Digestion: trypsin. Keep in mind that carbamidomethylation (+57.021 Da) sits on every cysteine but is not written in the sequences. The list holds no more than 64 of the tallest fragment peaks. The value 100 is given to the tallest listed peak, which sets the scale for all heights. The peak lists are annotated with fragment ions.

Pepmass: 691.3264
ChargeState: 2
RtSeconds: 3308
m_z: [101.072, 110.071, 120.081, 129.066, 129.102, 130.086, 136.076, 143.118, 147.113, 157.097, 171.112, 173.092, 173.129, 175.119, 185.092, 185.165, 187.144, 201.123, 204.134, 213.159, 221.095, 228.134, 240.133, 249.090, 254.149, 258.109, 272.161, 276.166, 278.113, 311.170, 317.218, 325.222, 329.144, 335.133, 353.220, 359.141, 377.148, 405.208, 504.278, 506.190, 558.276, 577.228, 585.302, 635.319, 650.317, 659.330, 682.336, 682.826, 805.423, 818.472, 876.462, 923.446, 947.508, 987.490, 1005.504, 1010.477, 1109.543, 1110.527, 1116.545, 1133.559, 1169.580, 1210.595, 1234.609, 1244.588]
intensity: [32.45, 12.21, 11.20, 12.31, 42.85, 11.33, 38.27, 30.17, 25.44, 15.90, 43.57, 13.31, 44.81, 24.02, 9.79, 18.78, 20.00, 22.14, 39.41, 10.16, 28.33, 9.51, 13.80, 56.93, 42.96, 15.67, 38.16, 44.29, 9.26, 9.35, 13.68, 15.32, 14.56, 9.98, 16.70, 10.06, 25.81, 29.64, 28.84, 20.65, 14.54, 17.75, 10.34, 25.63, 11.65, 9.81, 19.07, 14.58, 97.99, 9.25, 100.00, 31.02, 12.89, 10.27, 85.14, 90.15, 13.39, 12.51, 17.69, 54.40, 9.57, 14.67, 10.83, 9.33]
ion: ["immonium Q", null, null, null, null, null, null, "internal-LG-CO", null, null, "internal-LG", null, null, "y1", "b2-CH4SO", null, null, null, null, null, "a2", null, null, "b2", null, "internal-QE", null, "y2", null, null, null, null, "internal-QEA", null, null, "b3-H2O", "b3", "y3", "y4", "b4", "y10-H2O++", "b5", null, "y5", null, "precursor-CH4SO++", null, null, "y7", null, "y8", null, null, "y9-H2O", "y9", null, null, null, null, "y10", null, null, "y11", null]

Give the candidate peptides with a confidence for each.
M(+15.99)TQEALGMVETR (almost certain)

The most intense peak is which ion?
That peak, m/z 876.462, is y8: the last 8 residues (ALGMVETR), charge 1+.